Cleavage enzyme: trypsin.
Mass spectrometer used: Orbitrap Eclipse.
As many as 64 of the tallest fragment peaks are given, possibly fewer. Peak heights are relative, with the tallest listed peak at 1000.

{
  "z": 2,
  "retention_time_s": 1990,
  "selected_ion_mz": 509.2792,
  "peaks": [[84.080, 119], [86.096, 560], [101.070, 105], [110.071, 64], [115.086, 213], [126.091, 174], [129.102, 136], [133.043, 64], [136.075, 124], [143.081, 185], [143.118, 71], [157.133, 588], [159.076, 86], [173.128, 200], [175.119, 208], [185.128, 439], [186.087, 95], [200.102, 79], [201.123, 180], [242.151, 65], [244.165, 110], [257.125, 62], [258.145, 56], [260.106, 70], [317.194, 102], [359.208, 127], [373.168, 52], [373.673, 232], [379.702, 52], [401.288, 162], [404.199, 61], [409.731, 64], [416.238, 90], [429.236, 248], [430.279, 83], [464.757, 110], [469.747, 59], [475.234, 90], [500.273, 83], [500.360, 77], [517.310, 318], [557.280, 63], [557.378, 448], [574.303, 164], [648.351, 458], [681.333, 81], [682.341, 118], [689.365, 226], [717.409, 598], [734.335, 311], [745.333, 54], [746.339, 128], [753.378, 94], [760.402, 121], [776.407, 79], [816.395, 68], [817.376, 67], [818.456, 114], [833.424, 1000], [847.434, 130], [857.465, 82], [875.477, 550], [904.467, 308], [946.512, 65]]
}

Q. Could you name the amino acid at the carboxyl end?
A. Residue: arginine (R).

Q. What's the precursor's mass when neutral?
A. Applying (m/z − 1.00728) × 2 yields 1016.544 Da.

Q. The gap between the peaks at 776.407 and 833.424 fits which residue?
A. Gap: 57.017 | Match: glycine (G) | Residue mass: 57.021

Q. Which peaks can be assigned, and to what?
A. y1 at 175.12 | y3 at 317.19 | y4 at 430.28 | y5 at 517.31 | y6 at 648.35 | y7 at 776.41 | y8 at 833.42 | y9 at 904.47 | b2 at 185.13 | b3 at 242.15 | y7-H2O^2 at 379.70 | y8-NH3 at 816.40 | a2 at 157.13 | prec-H2O^2 at 500.27 | internal AGQ at 257.13 | imm(L/I) at 86.10 | imm(Q) at 101.07

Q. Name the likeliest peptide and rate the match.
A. LAGQMSLAAR, near certain
Likely also present: AIVC[Carbamidomethyl]VAC[Carbamidomethyl]PK, 2+, precursor 509.27. Ions: y2 at 244.17 | y3 at 404.20 | y4 at 475.23 | y5 at 574.30 | y6 at 734.34